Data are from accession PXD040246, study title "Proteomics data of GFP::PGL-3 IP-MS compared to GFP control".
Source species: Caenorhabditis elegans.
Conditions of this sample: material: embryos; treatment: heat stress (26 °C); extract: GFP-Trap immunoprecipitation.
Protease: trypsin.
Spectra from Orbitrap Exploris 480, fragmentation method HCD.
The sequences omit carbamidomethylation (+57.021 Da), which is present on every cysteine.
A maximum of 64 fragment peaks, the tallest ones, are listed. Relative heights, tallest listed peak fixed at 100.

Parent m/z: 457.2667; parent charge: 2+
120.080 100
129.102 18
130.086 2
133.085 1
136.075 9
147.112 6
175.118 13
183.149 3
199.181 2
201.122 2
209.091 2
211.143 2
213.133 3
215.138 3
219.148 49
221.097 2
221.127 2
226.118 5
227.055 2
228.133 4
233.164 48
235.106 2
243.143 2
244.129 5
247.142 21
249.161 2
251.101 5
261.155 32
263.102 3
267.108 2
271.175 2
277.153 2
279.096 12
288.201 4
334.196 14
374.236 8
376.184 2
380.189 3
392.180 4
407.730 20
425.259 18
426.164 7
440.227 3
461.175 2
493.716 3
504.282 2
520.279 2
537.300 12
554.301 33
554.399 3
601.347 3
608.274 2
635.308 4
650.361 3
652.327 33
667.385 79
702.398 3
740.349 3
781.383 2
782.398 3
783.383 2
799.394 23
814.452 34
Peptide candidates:
  VFLEHIR	very high, 98%
PTMs: none
Matched intensity: 57%
Ion assignments: 120.080 is imm(F), 175.118 is y1, 219.148 is a2, 247.142 is b2, 267.108 is internal EH, 271.175 is y2-NH3, 288.201 is y2, 334.196 is y5(2+), 380.189 is internal LEH, 407.730 is y6(2+), 425.259 is y3, 554.301 is y4, 650.361 is y5-NH3, 667.385 is y5, 814.452 is y6